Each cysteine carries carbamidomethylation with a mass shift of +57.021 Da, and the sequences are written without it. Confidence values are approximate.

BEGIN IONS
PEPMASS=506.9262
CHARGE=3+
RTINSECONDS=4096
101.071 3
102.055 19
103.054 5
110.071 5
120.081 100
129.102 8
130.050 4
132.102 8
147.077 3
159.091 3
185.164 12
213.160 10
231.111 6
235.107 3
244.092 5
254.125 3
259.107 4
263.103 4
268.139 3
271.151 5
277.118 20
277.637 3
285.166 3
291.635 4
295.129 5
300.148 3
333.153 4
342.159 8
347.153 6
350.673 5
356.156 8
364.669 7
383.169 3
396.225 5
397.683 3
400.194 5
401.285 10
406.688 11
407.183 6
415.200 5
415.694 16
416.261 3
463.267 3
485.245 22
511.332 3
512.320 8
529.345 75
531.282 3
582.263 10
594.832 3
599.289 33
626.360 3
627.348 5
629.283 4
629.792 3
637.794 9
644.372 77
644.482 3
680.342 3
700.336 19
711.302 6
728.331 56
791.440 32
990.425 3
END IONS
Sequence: GGRVDNEFDQRLL
Probability correct: 99%
Mods: none
Monoisotopic mass: 1517.7587 Da
Error: -1.2 ppm
Explained intensity: 79%
Cleavages seen: 9 of 12
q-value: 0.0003
Species: Homo sapiens
Peak identities:
101.071 → Imm-Q
102.055 → Imm-E
120.081 → Imm-F
132.102 → y(1)
235.107 → internal FD-CO
244.092 → internal NE
254.125 → b(3)-NH3
259.107 → internal EF-H2O
263.103 → internal FD
271.151 → b(3)
277.118 → internal EF
285.166 → internal QR
291.635 → b(6)-NH3(2+)
300.148 → b(6)(2+)
356.156 → b(7)-NH3(2+)
364.669 → b(7)(2+)
396.225 → y(6)(2+)
400.194 → internal DQR
401.285 → y(3)
485.245 → b(5)
511.332 → y(4)-H2O
512.320 → y(4)-NH3
529.345 → y(4)
582.263 → b(6)-NH3
599.289 → b(6)
626.360 → y(5)-H2O
627.348 → y(5)-NH3
629.283 → b(11)-NH3(2+)
637.794 → b(11)(2+)
644.372 → y(5)
700.336 → a(7)
711.302 → b(7)-NH3
728.331 → b(7)
791.440 → y(6)
990.425 → b(9)

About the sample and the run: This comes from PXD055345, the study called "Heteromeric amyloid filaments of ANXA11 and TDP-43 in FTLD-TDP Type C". This sample is of Homo sapiens origin. Recorded for this sample: material: prefrontal cortex, sarkosyl-insoluble filament extract; clinical group: FTLD-TDP type C; extract: sarkosyl-insoluble, chymotrypsin digest; fraction: 1. The digestion used chymotrypsin. For these measurements the instrument was Q Exactive Plus and fragmentation was done by HCD.